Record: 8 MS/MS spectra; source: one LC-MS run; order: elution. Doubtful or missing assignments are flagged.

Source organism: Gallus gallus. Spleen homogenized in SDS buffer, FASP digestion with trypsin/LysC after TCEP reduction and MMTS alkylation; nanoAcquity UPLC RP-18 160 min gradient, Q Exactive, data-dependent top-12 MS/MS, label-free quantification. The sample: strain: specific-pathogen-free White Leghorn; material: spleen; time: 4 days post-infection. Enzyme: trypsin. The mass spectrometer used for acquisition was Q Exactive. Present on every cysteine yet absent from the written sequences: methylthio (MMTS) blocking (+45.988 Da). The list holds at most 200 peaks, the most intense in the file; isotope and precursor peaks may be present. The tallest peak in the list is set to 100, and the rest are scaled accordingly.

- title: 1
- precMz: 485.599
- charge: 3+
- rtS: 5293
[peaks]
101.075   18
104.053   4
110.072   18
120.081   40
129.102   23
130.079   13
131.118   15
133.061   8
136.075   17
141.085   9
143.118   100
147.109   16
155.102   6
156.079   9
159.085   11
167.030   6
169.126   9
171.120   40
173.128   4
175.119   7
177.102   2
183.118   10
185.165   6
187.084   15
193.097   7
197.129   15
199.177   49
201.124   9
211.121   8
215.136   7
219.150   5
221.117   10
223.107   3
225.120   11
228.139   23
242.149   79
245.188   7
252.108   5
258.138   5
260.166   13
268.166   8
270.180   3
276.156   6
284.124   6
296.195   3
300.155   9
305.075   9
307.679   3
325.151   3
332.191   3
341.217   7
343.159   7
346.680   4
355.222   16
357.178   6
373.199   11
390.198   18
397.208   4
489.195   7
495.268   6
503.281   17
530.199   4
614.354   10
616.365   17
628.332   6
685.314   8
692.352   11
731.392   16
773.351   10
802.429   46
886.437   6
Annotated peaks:
147.11: y1
495.27: y4
773.35: y6
886.44: y7
228.14: b2
341.22: b3
129.10: y1-H2O
110.07: imm H
136.08: imm Y
First choice: INLNLLYDHNPK selected as M+1
Confidence in the match: 0.55
Other candidates: other, 0.45
Measured neutral mass: 1453.775 Da (M+1 peak)

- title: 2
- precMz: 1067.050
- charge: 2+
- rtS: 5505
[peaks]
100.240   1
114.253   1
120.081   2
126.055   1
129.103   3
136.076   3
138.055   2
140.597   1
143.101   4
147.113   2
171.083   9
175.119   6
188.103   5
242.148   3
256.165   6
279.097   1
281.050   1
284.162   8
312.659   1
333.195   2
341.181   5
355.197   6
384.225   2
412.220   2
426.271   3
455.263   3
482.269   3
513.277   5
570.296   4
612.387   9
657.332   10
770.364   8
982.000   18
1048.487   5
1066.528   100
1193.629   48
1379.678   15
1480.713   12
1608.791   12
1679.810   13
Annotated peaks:
175.12: y1
513.28: y5
570.30: y6
657.33: y7
1193.63: y13
1379.68: y15
1480.71: y16
1608.79: y18
1679.81: y19
982.00: y22++
284.16: b3
341.18: b4
256.17: a3
242.15: GIA internal
355.20: P(+15.99)GIA internal
412.22: P(+15.99)GIAG internal
First choice: GLP(+15.99)GIAGATGEP(+15.99)GPLGVSGPP(+15.99)GAR
Confidence in the match: 0.65
Other candidates: other, 0.35
Measured neutral mass: 2132.085 Da

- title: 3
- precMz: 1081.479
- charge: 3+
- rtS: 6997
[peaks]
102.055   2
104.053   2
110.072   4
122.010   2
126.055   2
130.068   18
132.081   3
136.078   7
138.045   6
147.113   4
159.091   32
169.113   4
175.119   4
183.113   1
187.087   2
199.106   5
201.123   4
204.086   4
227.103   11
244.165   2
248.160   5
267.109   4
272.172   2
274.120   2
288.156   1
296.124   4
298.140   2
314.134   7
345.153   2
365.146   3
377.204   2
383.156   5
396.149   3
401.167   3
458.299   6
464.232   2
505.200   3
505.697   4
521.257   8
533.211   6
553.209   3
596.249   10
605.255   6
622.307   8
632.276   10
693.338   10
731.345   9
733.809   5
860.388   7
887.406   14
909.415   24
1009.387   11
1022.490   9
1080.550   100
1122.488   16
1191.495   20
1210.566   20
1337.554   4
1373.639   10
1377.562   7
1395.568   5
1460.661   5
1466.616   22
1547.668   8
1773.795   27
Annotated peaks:
147.11: y1
248.16: y2
377.20: y3
464.23: y4
521.26: y5
622.31: y6
693.34: y7
909.42: y9
1022.49: y10
1210.57: y12
1373.64: y13
1460.66: y14
1773.80: y17
887.41: y17++
267.11: b2
396.15: b3
533.21: b4
632.28: b5
731.35: b6
860.39: b7
1009.39: b8
505.20: b8++
1122.49: b9
605.26: b10++
1395.57: b11
1466.62: b12
733.81: b12++
1191.50: b10-H2O
596.25: b10-H2O++
1377.56: b11-H2O
102.06: a1
183.11: IS-H2O internal
199.11: PE-CO internal
201.12: IS internal
227.10: PE internal
274.12: SW internal
296.12: PES-H2O internal
298.14: APE internal
314.13: PES internal
345.15: SWA internal
401.17: PESS internal
110.07: imm H
136.08: imm Y
159.09: imm W
First choice: EHEHVVECISWAPESSYSTISEATGSETK selected as M+3
Confidence in the match: 0.98
Theoretical neutral mass: 3238.4071 Da
Bond coverage: 23 of 28
Measured neutral mass: 3241.415 Da (M+3 peak)
Order not fixed by the main ion series: E1-H2, P13-S15, S18-T19, S21-E22

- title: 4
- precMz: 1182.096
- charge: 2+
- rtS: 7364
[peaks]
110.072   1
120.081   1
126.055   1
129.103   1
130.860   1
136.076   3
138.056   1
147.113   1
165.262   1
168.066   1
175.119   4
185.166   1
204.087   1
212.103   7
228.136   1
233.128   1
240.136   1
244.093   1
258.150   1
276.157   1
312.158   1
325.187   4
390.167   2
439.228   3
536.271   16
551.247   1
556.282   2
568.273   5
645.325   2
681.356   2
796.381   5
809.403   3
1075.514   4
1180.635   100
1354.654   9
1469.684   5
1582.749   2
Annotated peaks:
147.11: y1
276.16: y2
536.27: y4
809.40: y7
1354.65: y12
1469.68: y13
1582.75: y14
1075.51: y19++
129.10: y1-H2O
258.15: y2-H2O
185.17: a2
212.10: PN internal
228.14: NL internal
244.09: NE internal
312.16: PDV internal
325.19: PNL internal
390.17: PYE internal
439.23: PNLN internal
568.27: PNLNE internal
681.36: PNLNEI internal
136.08: imm Y
First choice: LVPNLNEIDPDVAYSSVPYEK selected as M+1
Confidence in the match: 0.90
Theoretical neutral mass: 2361.1740 Da
Bond coverage: 8 of 20
Measured neutral mass: 2362.177 Da (M+1 peak)
Order not fixed by the main ion series: L1-V2, P3-E7, P10-Y14, S15-V17, P18-Y19

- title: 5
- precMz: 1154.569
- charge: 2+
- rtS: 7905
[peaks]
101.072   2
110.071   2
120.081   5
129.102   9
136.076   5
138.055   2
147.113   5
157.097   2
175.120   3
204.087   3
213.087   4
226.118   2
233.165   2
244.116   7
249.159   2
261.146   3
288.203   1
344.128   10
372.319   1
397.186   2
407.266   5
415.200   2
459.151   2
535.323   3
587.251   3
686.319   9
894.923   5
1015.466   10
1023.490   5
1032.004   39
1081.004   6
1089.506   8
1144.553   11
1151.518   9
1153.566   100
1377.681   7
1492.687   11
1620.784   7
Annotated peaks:
147.11: y1
407.27: y3
535.32: y4
1151.52: y9
1377.68: y11
1492.69: y12
1620.78: y13
1032.00: y17++
1089.51: y18++
587.25: b5
686.32: b6
129.10: y1-H2O
1023.49: y17-NH3++
1081.00: y18-NH3++
226.12: b2-H2O
1015.47: b17-NH3++
1144.55: parent-H2O++
1153.57: parent++
213.09: DP internal
344.13: PDM internal
459.15: DPDM internal
101.07: imm Q
120.08: imm F
First choice: KDPDMVKDIINEEEDQFLK selected as M+2
Confidence in the match: 0.99
Theoretical neutral mass: 2305.1148 Da
Bond coverage: 10 of 18
Measured neutral mass: 2307.123 Da (M+2 peak)
Order not fixed by the main ion series: P3-M5, N11-D15, F17-L18

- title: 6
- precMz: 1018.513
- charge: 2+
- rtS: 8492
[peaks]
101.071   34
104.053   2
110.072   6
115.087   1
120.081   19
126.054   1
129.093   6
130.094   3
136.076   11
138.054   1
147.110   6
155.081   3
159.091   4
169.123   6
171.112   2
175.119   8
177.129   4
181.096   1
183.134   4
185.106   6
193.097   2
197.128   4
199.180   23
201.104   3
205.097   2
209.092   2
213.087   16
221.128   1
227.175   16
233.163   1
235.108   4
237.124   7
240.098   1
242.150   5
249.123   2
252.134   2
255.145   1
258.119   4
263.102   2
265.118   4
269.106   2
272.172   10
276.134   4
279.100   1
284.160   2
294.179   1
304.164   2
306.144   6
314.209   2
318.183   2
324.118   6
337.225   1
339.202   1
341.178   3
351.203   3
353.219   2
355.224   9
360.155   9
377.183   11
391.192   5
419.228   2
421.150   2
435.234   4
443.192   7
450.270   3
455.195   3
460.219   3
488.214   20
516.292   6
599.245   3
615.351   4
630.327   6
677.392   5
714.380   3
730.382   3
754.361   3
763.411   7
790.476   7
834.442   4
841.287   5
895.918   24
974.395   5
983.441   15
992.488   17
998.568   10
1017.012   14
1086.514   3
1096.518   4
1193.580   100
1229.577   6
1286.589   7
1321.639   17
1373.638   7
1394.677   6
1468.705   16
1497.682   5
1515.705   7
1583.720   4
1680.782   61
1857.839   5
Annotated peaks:
175.12: y1
272.17: y2
435.23: y3
763.41: y6
834.44: y7
983.44: y8
1096.52: y9
1193.58: y10
1321.64: y11
1468.71: y12
1583.72: y13
1680.78: y14
227.18: b2
714.38: b6
255.15: y2-NH3
895.92: y15-H2O++
337.23: b3-H2O
199.18: a2
213.09: PD internal
235.11: DF-CO internal
242.15: LQ internal
263.10: DF internal
276.13: FQ internal
339.20: LQP internal
360.16: PDF internal
488.21: QPDF internal
101.07: imm Q
120.08: imm F
136.08: imm Y
First choice: LLQPDFQPICASQLYPR selected as M+1
Confidence in the match: 0.99
Theoretical neutral mass: 2034.0067 Da
Bond coverage: 13 of 16
Measured neutral mass: 2035.011 Da (M+1 peak)
Order not fixed by the main ion series: S12-L14

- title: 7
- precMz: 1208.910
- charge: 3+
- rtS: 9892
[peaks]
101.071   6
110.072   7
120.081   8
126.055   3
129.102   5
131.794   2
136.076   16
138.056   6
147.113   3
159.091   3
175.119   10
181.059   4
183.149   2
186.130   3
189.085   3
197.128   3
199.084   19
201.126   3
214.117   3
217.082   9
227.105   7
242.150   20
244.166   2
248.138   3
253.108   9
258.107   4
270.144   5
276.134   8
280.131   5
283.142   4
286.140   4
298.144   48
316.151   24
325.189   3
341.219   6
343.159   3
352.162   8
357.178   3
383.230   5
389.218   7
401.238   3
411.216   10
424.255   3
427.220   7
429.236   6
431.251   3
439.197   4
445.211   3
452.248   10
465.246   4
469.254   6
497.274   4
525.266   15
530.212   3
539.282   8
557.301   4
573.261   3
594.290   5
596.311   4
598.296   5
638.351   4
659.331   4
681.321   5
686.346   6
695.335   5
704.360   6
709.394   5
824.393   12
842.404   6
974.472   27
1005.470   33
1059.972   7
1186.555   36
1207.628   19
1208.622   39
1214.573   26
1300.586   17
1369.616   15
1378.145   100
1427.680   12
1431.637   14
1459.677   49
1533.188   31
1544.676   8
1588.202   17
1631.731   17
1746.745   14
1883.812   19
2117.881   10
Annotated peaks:
175.12: y1
469.25: y3
598.30: y4
974.47: y7
1186.56: y9
1300.59: y10
1431.64: y11
1631.73: y13
1883.81: y15
1378.15: y23++
1459.68: y24++
1533.19: y25++
217.08: b2
316.15: b3
429.24: b4
557.30: b5
704.36: b6
1369.62: y23-NH3++
298.14: b3-H2O
411.22: b4-H2O
539.28: b5-H2O
686.35: b6-H2O
189.09: a2
401.24: a4
214.12: NV internal
242.15: LQ internal
248.14: QF-CO internal
276.13: QF internal
341.22: VLQ internal
343.16: NVE internal
389.22: LQF internal
439.20: QFY internal
525.27: PEANI internal
638.35: PEANII internal
101.07: imm Q
110.07: imm H
120.08: imm F
136.08: imm Y
First choice: ESVLQFYPEANIIAYHDSIMNPDYNVEFFR selected as M+3
Confidence in the match: 0.99
Theoretical neutral mass: 3620.6922 Da
Bond coverage: 15 of 29
Measured neutral mass: 3623.708 Da (M+3 peak)
Order not fixed by the main ion series: E1-S2, P8-Y15, H16-D17, S18-I19, P22-D23, Y24-V26

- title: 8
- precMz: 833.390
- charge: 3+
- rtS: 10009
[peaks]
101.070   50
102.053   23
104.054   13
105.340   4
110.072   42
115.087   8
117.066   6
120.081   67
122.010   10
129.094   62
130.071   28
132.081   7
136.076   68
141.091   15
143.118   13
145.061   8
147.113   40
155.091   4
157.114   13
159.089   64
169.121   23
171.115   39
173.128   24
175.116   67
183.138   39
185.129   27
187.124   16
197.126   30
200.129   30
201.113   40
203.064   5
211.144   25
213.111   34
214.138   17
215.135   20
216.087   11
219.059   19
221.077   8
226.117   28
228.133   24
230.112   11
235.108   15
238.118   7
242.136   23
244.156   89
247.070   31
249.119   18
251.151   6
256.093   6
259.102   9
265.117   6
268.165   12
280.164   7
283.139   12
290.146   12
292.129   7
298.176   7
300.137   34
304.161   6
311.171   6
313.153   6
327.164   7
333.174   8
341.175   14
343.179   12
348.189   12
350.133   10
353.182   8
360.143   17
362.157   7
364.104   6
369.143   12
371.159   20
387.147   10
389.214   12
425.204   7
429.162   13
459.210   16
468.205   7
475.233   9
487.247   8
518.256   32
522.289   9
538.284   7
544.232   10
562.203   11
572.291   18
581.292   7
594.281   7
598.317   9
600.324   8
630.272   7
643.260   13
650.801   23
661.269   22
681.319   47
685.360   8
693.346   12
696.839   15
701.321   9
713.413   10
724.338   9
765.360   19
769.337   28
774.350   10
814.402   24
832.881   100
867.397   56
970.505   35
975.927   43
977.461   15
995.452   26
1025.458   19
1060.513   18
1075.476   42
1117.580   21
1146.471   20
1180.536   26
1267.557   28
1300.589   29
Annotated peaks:
175.12: y1
290.15: y2
389.21: y3
518.26: y4
681.32: y5
867.40: y6
995.45: y7
1180.54: y9
1267.56: y10
203.06: b2
562.20: b5
661.27: b6
774.35: b7
425.20: y6-H2O++
977.46: y7-H2O
643.26: b6-H2O
1300.59: b12-NH3
360.14: PLC internal
362.16: LCV internal
459.21: PLCV internal
572.29: PLCVL internal
101.07: imm Q
136.08: imm Y
159.09: imm W
First choice: SDPLCVLLQNTSGQQWYEVDR selected as M+1
Confidence in the match: 0.95
Theoretical neutral mass: 2496.1413 Da
Bond coverage: 13 of 20
Measured neutral mass: 2497.148 Da (M+1 peak)
Order not fixed by the main ion series: S1-D2, P3-C5, L8-T11, G13-Q14